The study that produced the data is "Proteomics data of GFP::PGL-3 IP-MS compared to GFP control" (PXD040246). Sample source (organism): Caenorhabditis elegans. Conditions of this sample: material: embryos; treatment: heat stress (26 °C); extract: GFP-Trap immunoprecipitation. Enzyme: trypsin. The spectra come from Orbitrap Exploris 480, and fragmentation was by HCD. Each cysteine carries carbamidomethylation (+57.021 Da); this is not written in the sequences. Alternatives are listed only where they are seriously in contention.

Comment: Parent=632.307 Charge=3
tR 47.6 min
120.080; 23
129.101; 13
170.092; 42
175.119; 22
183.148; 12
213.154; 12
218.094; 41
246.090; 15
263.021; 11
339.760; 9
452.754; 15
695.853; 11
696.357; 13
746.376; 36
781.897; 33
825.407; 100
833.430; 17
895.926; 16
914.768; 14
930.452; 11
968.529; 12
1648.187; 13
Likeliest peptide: NMSATEIEDMETVLRR
Confidence: 0.90
Not ruled out: none found
PTMs: none | Chemical formula: C76H131N23O29S2 | Matched intensity: 58% | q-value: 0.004
Ion assignments: y1 = 175.119, a2 = 218.094, b2 = 246.090, y7^2 = 452.754, y11^2 = 695.853, y11^2 13C = 696.357, y12^2 = 746.376, y13^2 = 781.897, y14^2 = 825.407